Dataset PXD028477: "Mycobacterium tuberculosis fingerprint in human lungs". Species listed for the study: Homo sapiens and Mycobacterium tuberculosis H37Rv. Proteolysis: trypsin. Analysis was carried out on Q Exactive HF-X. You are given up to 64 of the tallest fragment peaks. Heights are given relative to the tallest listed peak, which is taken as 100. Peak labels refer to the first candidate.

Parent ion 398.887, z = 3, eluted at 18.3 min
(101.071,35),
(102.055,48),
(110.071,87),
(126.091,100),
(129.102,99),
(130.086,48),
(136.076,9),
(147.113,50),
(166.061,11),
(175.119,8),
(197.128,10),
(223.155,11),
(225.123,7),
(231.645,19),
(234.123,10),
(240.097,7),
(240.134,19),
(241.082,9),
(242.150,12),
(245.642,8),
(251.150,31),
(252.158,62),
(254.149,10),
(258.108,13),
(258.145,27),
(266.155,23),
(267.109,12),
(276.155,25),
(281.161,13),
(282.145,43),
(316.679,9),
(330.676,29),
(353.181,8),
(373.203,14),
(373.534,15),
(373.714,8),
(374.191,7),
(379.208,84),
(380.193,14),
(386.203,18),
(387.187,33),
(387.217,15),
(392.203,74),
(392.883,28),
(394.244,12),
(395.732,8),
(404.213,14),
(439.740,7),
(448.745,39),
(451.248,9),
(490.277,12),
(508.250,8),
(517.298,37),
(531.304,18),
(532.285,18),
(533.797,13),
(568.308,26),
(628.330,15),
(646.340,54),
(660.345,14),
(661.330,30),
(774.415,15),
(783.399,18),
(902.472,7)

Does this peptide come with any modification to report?
Yes, specifically acetylation on K2.

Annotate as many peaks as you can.
mz,ion
101.071,a1+
102.055,imm. E
110.071,imm. H
126.091,imm. K(ac)-NH3
129.102,y1-H2O+
130.086,y1-NH3+
147.113,y1+
223.155,internal-LH-CO
240.097,internal-QE-H2O
242.150,internal-LQ
251.150,internal-LH
258.108,internal-QE
258.145,y2-H2O+
266.155,b4-H2O++
267.109,internal-HE
276.155,y2+
281.161,b2-H2O+
282.145,b2-NH3+
330.676,b5-H2O++
380.193,internal-LHE
386.203,y3-H2O+
387.187,y3-NH3+
387.217,b6-H2O++
392.203,y6++
392.883,parent-H2O+++
394.244,b3-H2O+
404.213,y3+
439.740,y7-H2O++
448.745,y7++
451.248,b7-H2O++
508.250,internal-HELQ
517.298,y4+
531.304,b4-H2O+
532.285,b4-NH3+
533.797,y8++
628.330,y5-H2O+
646.340,y5+
660.345,b5-H2O+
661.330,b5-NH3+
774.415,b6-NH3+
783.399,y6+
902.472,b7-NH3+

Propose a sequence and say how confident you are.
QK[Acetyl]LHELQEK
ID confidence: 90%